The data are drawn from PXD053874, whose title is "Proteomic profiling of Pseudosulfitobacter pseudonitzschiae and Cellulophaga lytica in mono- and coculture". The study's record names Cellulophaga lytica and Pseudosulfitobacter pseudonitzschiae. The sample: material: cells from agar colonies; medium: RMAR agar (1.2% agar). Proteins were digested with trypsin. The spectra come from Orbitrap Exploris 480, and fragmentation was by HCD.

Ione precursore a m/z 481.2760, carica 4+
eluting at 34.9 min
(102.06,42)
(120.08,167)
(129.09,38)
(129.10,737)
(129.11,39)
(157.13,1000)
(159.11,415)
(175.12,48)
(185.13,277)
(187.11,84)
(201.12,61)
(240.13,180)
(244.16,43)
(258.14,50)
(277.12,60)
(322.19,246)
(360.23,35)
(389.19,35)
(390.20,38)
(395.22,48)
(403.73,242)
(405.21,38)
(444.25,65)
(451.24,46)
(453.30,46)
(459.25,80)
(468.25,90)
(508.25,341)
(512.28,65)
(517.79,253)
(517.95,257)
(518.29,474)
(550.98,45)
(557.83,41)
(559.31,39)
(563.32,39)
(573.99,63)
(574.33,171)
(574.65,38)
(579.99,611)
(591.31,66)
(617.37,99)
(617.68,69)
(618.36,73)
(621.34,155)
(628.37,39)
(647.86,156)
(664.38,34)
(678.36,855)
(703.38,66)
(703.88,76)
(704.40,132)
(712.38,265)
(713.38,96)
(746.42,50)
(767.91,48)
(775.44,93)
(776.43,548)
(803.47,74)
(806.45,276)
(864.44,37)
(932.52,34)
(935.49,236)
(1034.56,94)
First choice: ALSVKEFLVEKGIGEFR (very high)
Theoretical neutral mass: 1921.0673 Da; Intensity explained: 82%; Backbone bonds with an ion: 16 of 16; From protein: OmpA/MotB domain protein (Celly_1243, F0RGP2); Taxon: Cellulophaga lytica; Order taken from the database: none
Fragment annotation:
(102.06,42) <E immonium>
(120.08,167) <F immonium>
(129.09,38) <unassigned>
(129.10,737) <unassigned>
(129.11,39) <R immonium>
(157.13,1000) <a2+>
(159.11,415) <internal SV-CO>
(175.12,48) <y1+>
(185.13,277) <b2+>
(187.11,84) <internal SV>
(201.12,61) <internal LS>
(240.13,180) <internal KE-H2O>
(244.16,43) <a3+>
(258.14,50) <internal KE>
(277.12,60) <internal EF>
(322.19,246) <y2+>
(360.23,35) <internal FLV>
(389.19,35) <unassigned>
(390.20,38) <internal EFL>
(395.22,48) <y7-NH3++>
(403.73,242) <y7++>
(405.21,38) <internal KEF>
(444.25,65) <internal SVKE>
(451.24,46) <y3+>
(453.30,46) <unassigned>
(459.25,80) <y8-H2O++>
(468.25,90) <y8++>
(508.25,341) <y4+>
(512.28,65) <unassigned>
(517.79,253) <y9++>
(517.95,257) <y13+++>
(518.29,474) <y13+++ isotope>
(550.98,45) <y14+++>
(557.83,41) <unassigned>
(559.31,39) <unassigned>
(563.32,39) <unassigned>
(573.99,63) <unassigned>
(574.33,171) <y10++>
(574.65,38) <unassigned>
(579.99,611) <y15+++>
(591.31,66) <unassigned>
(617.37,99) <unassigned>
(617.68,69) <y16+++>
(618.36,73) <unassigned>
(621.34,155) <y5+>
(628.37,39) <b6+>
(647.86,156) <y11++>
(664.38,34) <unassigned>
(678.36,855) <y6+>
(703.38,66) <y12-H2O++>
(703.88,76) <y12-H2O++ isotope>
(704.40,132) <unassigned>
(712.38,265) <y12++>
(713.38,96) <unassigned>
(746.42,50) <unassigned>
(767.91,48) <y13-NH3++>
(775.44,93) <b7+>
(776.43,548) <y13++>
(803.47,74) <unassigned>
(806.45,276) <y7+>
(864.44,37) <unassigned>
(932.52,34) <unassigned>
(935.49,236) <y8+>
(1034.56,94) <y9+>